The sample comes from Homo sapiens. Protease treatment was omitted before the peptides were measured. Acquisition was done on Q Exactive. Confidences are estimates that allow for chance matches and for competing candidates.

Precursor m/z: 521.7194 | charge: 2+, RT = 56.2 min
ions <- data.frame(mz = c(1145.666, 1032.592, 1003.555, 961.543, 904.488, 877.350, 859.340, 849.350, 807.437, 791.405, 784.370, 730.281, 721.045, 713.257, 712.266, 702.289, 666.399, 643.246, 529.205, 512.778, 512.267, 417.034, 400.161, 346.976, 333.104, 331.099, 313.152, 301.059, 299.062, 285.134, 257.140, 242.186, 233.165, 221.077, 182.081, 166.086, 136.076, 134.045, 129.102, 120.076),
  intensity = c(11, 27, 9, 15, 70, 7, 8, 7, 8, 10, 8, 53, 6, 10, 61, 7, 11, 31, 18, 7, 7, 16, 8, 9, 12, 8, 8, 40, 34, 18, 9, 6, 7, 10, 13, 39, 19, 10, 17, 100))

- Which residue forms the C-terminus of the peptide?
  F = phenylalanine.

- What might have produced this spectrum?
  HFDENSFF, 99%

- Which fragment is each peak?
  y1 166.09, y2 313.15, b2 285.13, b3 400.16, b4 529.21, b5 643.25, b6 730.28, b7 877.35, b6-H2O 712.27, b6-NH3 713.26, b7-H2O 859.34, a2 257.14, a7 849.35

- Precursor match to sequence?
  Theoretical m/z 521.7169; mass error +4.8 ppm.

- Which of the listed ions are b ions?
  b2, b3, b4, b5, b6 and b7.